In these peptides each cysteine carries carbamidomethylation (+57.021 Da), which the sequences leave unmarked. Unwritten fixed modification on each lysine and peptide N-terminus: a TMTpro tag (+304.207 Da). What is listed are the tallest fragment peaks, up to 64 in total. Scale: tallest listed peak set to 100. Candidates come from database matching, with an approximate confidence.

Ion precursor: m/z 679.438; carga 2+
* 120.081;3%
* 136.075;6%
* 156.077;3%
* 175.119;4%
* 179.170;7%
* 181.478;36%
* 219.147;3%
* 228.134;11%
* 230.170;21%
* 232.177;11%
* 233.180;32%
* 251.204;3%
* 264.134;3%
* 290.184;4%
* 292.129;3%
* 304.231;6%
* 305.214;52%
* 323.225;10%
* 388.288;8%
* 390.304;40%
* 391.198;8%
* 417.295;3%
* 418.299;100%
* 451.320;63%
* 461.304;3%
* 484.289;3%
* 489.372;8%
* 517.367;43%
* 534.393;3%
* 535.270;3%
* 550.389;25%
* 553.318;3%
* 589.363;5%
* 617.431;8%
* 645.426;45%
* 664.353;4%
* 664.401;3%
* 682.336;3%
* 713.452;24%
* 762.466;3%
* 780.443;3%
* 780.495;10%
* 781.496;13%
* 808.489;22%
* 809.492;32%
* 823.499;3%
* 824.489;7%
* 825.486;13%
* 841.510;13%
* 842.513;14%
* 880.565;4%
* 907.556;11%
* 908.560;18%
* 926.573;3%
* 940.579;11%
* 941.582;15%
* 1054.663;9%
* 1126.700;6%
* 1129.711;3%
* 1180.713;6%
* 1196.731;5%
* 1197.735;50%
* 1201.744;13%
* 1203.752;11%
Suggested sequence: LVGAYVK - 0.65
Observed mass: 1356.861 Da
What each peak is: 418.299 = b1, 451.320 = y1, 305.214 = tag ion, 645.426 = b4, 517.367 = b2, 390.304 = a1, 550.389 = y2, 713.452 = y3, 808.489 = b5, 841.510 = y5, 940.579 = y6, 907.556 = b6, 228.134 = int. VGA, 780.495 = a5, 391.198 = int. VGAY, 489.372 = a2, 617.431 = a4, 824.489 = y5-17, 136.075 = immonium Y, 292.129 = int. GAY

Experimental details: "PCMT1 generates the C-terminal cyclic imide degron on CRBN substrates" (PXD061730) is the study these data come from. Species listed for the study: Homo sapiens and Mus musculus. The study tests whether the enzyme PCMT1 forms the C-terminal cyclic imide degron recognised by cereblon (CRBN), and how PCMT1 and CRBN regulate substrates such as GLUL and PPA1. The deposited runs are high-pH fractions of one TMT-multiplexed proteome of hippocampus from wild-type and Crbn knockout mice, with 4 mice per genotype. Sample conditions: run type: fraction series; material: hippocampus; tmt channels: wild type and Crbn knockout mice (4 each); fraction: 7. Digestion protease: trypsin. These are HCD spectra acquired on Orbitrap Eclipse.